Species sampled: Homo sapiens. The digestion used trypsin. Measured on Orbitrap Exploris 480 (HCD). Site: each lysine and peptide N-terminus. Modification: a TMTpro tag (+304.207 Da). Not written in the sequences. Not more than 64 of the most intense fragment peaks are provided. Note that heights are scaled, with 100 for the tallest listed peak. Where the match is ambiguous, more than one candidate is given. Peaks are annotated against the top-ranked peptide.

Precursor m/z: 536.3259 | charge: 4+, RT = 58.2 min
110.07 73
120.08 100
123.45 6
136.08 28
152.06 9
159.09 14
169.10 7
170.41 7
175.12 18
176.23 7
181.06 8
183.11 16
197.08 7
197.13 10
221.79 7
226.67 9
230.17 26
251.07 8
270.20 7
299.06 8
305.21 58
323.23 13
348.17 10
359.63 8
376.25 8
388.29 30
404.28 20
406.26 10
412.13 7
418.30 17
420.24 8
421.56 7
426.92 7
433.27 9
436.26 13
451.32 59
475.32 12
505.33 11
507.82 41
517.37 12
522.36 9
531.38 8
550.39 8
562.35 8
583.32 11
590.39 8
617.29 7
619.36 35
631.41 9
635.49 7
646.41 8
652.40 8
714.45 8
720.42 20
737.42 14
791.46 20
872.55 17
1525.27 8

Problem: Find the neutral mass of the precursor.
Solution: 2141.274 Da, where the mass equals 4 times (m/z − 1.00728).

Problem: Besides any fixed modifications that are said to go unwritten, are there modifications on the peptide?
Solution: No, none.

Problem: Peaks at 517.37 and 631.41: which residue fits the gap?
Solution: The interval measures 114.04 and matches asparagine (N), residue mass 114.04.

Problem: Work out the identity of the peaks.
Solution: y1 at 451.32; b1 at 418.30; b2 at 517.37; b3 at 631.41; b5 at 872.55; b8 2+ at 619.36; imm H at 110.07; cleaved tag at 305.21

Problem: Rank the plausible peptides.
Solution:
1. LVNLQHLDLLNNK	high, 98%

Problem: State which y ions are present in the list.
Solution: y1.

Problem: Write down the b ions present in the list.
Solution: b1, b2, b3, b5 and b8.

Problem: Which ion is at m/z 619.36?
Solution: m/z 619.36 is due to b8 2+, that is, the first 8 residues (LVNLQHLD), charge 2+.

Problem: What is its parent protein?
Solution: Leucine-rich repeat-containing protein 59 (LRRC59, Q96AG4), residues 84 to 96.